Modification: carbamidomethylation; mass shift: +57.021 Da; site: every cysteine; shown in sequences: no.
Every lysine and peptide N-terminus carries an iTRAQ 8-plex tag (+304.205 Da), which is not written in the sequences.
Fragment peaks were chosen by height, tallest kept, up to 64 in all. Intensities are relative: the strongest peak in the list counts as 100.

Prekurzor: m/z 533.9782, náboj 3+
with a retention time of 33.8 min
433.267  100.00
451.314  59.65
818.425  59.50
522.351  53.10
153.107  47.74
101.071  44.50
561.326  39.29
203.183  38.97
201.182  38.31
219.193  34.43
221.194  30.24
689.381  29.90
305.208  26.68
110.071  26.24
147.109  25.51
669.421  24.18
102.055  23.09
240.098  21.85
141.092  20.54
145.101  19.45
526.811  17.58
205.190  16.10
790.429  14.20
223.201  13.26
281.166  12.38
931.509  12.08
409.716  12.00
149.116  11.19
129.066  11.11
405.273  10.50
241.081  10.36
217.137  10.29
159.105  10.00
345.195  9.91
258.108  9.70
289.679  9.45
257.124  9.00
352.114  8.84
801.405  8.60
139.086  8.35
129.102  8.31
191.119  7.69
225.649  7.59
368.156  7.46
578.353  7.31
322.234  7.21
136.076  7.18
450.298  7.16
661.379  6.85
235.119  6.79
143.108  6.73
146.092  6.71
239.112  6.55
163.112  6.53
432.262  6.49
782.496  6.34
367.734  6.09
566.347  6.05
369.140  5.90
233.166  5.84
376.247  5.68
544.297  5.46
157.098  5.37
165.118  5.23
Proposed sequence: QQQELFAK - 99%
Modified residues: only the fixed ones
Chemical formula: C58[13C]14H118N18[15N]2O20
Error: -7.1 ppm
Matched intensity: 46%
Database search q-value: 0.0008
Observed mass: 1598.913 Da
Labelled peaks:
| m/z | ion |
|---|---|
| 101.071 | immonium Q |
| 102.055 | immonium E |
| 305.208 | intact tag |
| 405.273 | a1 |
| 433.267 | b1 |
| 451.314 | y1 |
| 522.351 | y2 |
| 544.297 | b2-NH3 |
| 561.326 | b2 |
| 661.379 | a3 |
| 669.421 | y3 |
| 689.381 | b3 |
| 782.496 | y4 |
| 790.429 | a4 |
| 801.405 | b4-NH3 |
| 818.425 | b4 |
| 931.509 | b5 |

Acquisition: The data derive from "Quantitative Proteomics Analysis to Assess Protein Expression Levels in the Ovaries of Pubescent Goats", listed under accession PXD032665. Sample source (organism): Capra hircus. Conditions of this sample: strain: Anhui white goat; material: ovary; itraq mix: prepubertal and pubertal ovaries. Protein digestion was performed with trypsin. Data were collected on Q Exactive HF.